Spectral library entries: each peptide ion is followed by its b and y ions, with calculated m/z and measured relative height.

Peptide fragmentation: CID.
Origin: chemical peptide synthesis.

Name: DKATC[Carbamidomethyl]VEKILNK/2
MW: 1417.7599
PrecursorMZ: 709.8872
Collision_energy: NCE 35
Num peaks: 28
244.13 47 b2+
261.16 37 y2+
315.17 2 b3+
338.16 1 b6++
372.73 4 y6++
374.24 63 y3+
402.68 2 b7++
466.73 10 b8++
487.32 54 y4+
502.28 2 y8++
523.27 9 b9++
552.81 2 y9++
576.24 15 b5+
579.81 85 b10++
588.33 13 y10++
615.42 5 y5+
636.83 15 b11++
652.37 20 y11++
675.31 14 b6+
744.46 2 y6+
804.36 1 b7+
843.53 4 y7+
932.45 100 b8+
1045.53 63 b9+
1104.61 3 y9+
1158.62 39 b10+
1175.65 58 y10+
1272.66 2 b11+

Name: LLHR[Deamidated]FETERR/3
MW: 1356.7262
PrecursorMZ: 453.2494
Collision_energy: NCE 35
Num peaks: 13
166.11 14 y2++
175.12 3 y1+
227.18 12 b2+
281.16 16 y4++
331.22 3 y2+
364.23 16 b3+
399.22 2 b6++
419.21 24 y6++
497.76 21 y7++
566.29 100 y8++
592.31 2 b9++
622.83 16 y9++
1027.52 2 b8+

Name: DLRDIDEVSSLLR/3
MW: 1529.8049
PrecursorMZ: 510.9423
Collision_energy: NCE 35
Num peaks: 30
175.12 4 y1+
201.15 2 y3++
229.12 1 b2+
244.66 3 y4++
288.20 32 y2+
307.17 1 b5++
337.71 10 y6++
364.68 9 b6++
385.22 1 b3+
401.29 20 y3+
402.23 8 y7++
429.20 14 b7++
459.75 4 y8++
478.74 99 b8++
488.32 34 y4+
500.25 3 b4+
516.29 1 y9++
522.25 21 b9++
565.77 8 b10++
573.80 2 y10++
575.35 100 y5+
613.33 17 b5+
622.31 10 b11++
651.85 2 y11++
674.42 15 y6+
678.85 6 b12++
728.36 10 b6+
803.46 2 y7+
857.40 14 b7+
956.47 7 b8+

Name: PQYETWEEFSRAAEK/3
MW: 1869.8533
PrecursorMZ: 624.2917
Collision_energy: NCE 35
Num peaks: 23
226.12 7 b2+
276.16 1 y2+
389.18 2 b3+
404.72 2 y7++
418.23 1 y4+
469.24 5 y8++
518.22 4 b4+
574.33 8 y5+
661.36 4 y6+
677.33 8 y11++
727.32 3 b11++
741.85 13 y12++
762.84 4 b12++
798.36 4 b13++
805.35 5 b6+
808.43 3 y7+
823.38 100 y13++
862.88 9 b14++
887.41 19 y14++
934.39 2 b7+
937.47 3 y8+
1063.44 1 b8+
1066.52 1 y9+

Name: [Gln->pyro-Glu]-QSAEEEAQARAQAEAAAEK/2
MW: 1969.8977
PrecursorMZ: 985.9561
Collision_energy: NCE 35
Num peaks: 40
347.19 21 y3+
399.15 7 b4+
418.23 31 y4+
489.27 58 y5+
528.19 19 b5+
618.31 19 y6+
622.32 6 y12++
641.79 7 b12++
657.24 52 b6+
677.31 25 b13++
689.35 23 y7+
722.36 64 y14++
728.27 18 b7+
741.83 10 b14++
777.34 12 b15++
786.88 83 y15++
812.86 4 b16++
817.41 26 y8+
848.38 5 b17++
851.41 10 y16++
856.33 6 b8+
886.92 4 y17++
888.44 24 y9+
927.37 43 b9+
930.44 9 y18++
1044.54 17 y10+
1083.47 47 b10+
1115.58 32 y11+
1154.51 21 b11+
1243.64 9 y12+
1282.57 63 b12+
1314.68 12 y13+
1353.60 41 b13+
1443.72 11 y14+
1482.65 100 b14+
1553.68 58 b15+
1572.76 2 y15+
1624.72 50 b16+
1695.76 50 b17+
1824.80 70 b18+

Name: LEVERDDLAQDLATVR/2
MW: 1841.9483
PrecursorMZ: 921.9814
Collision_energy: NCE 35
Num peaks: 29
375.24 2 y3+
446.27 3 y4+
471.24 1 b4+
485.75 1 b8++
559.36 94 y5+
608.81 2 y11++
627.35 4 b5+
642.81 4 b11++
674.38 11 y6+
686.86 34 y12++
742.37 29 b6+
785.39 3 b14++
800.92 57 y14++
802.44 7 y7+
834.93 3 b15++
857.40 78 b7+
865.44 5 y15++
873.48 20 y8+
970.48 8 b8+
986.56 80 y9+
1041.52 2 b9+
1101.59 30 y10+
1169.58 7 b10+
1216.62 20 y11+
1284.61 100 b11+
1397.69 6 b12+
1468.73 6 b13+
1501.76 1 y13+
1668.84 6 b15+

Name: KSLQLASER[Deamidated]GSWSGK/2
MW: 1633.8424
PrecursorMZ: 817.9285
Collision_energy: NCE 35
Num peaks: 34
291.17 9 y3+
329.22 4 b3+
429.24 2 b8++
457.28 3 b4+
477.25 6 y4+
497.73 4 y9++
507.78 2 b9++
536.29 2 b10++
564.28 9 y5+
570.36 17 b5+
589.79 2 y11++
621.30 100 y6+
641.40 22 b6+
653.82 2 y12++
710.36 5 y13++
716.36 3 b13++
728.43 11 b7+
744.88 7 b14++
753.88 18 y14++
778.38 20 y7+
857.47 27 b8+
907.43 9 y8+
994.46 30 y9+
1014.56 9 b9+
1065.50 32 y10+
1071.58 4 b10+
1158.61 5 b11+
1178.58 12 y11+
1306.64 7 y12+
1344.69 7 b12+
1419.72 3 y13+
1431.72 3 b13+
1488.74 4 b14+
1506.75 9 y14+

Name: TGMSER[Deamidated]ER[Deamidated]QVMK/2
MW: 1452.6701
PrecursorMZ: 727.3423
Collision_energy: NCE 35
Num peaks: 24
278.15 52 y2+
290.12 7 b3+
332.14 1 b6++
377.22 55 y3+
474.75 2 y7++
505.28 100 y4+
506.19 38 b5+
539.24 3 b9++
582.79 26 y9++
588.77 6 b10++
648.31 29 y10++
654.29 2 b11++
662.37 66 y5+
663.28 29 b6+
676.82 6 y11++
791.41 88 y6+
792.32 32 b7+
948.49 57 y7+
949.40 34 b8+
1077.54 48 y8+
1164.57 41 y9+
1176.53 59 b10+
1295.61 2 y10+
1307.57 69 b11+